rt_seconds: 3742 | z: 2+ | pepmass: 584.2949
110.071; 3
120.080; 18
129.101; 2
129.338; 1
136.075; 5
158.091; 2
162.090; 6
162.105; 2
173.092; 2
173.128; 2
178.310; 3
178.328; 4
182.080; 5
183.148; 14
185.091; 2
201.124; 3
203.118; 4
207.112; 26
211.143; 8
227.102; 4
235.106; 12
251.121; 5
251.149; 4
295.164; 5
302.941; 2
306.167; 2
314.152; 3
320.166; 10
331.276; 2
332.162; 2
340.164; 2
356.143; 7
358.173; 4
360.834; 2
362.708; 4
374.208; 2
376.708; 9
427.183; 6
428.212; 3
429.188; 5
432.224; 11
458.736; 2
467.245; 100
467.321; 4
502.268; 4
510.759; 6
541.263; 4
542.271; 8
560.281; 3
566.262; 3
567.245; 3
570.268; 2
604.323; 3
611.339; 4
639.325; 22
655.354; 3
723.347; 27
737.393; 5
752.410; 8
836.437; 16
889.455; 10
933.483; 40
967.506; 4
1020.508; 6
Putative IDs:
- FSPLYQHLY [very strong]
Elemental formula: C58H78N12O14 | Precursor mass error: -0.7 ppm | Share of listed intensity explained: 73% | Cleavages seen: 8 of 8 | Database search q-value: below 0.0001 | Precursor neutral mass: 1166.575 Da | Termini: one end was not made by the enzyme
Interpreted peaks: immonium H (110.07) | immonium F (120.08) | immonium Y (136.08) | y1 (182.08) | internal PL-28 (183.15) | internal SP (185.09) | a2 (207.11) | internal PL (211.14) | b2 (235.11) | internal HL (251.15) | y2 (295.16) | b3-18 (314.15) | b3 (332.16) | internal PLY (374.21) | b7-18^2 (428.21) | internal YQH (429.19) | y3 (432.22) | y7-17^2 (458.74) | y7^2 (467.25) | internal PLYQ (502.27) | y8^2 (510.76) | y4-18 (542.27) | y4 (560.28) | internal PLYQH (639.33) | y5 (723.35) | internal PLYQHL (752.41) | y6 (836.44) | y7 (933.48) | y8 (1020.51)

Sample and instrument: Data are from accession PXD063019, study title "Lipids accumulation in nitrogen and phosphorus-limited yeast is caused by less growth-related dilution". The study's record names Yarrowia lipolytica and Rhodotorula toruloides. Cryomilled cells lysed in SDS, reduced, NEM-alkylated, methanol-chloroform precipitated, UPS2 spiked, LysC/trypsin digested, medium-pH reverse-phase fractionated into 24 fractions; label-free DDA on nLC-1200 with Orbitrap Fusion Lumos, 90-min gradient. The sample: strain: IFO0880; material: cells; method: label-free data-dependent acquisition, Orbitrap Fusion Lumos. Digest: trypsin. The fragments were produced by HCD.